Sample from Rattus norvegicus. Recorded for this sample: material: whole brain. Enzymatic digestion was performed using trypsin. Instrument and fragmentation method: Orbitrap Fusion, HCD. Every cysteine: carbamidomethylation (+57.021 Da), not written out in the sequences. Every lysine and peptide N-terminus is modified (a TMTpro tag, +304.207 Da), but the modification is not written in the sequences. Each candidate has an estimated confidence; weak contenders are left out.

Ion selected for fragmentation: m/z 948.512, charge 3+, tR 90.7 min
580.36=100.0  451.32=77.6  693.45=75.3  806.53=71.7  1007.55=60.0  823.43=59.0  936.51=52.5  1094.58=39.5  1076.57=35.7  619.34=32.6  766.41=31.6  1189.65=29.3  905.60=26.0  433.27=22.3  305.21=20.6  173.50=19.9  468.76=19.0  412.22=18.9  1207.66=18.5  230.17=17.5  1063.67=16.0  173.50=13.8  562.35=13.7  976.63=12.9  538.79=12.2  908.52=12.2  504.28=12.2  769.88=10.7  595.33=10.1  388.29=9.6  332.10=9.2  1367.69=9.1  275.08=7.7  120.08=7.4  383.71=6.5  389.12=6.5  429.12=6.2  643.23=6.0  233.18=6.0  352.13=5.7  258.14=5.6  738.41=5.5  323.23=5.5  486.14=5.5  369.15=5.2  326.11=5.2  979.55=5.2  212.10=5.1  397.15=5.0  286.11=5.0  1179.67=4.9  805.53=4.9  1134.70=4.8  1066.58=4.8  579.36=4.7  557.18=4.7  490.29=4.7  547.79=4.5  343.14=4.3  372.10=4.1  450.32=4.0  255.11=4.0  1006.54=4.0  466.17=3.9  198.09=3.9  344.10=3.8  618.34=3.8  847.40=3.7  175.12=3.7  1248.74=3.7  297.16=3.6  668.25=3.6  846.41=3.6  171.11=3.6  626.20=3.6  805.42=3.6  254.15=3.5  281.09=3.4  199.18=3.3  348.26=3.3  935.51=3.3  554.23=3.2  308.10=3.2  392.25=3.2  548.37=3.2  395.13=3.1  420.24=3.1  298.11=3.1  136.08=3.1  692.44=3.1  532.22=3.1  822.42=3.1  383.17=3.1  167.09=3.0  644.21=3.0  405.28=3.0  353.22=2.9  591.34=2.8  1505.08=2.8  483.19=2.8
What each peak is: imm. F 120.08, GL internal 171.11, SAV internal 258.14, CN internal 275.08, NGGG internal 286.11, whole tag 305.21, CNG internal 332.10, CNGG internal 389.12, a1 405.28, b1 433.27, y1 451.32, b2 490.29, y2-H2O 562.35, y2 580.36, a3 591.34, b3 619.34, y3 693.45, a4 738.41, b4 766.41, b5-H2O 805.42, y4 806.53, b5 823.43, y5 905.60, a6 908.52, b6 936.51, y6 976.63, a7 979.55, b7 1007.55, y7 1063.67, a8 1066.58, b8-H2O 1076.57, b8 1094.58, y8 1134.70, a9 1179.67, b9-H2O 1189.65, b9 1207.66, y10 1248.74, b10 1367.69
Putative peptide: QGEFGLASICNGGGGASAVLIEK
Match probability: 99%
Monoisotopic mass: 2842.5144 Da | Intensity explained: 72% | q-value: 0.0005 | Protein match: Acetyl-CoA acetyltransferase, mitochondrial (Acat1, P17764) | Species: Rattus norvegicus | Measured neutral mass: 2842.514 Da | Stretches of unproven order: N11-G13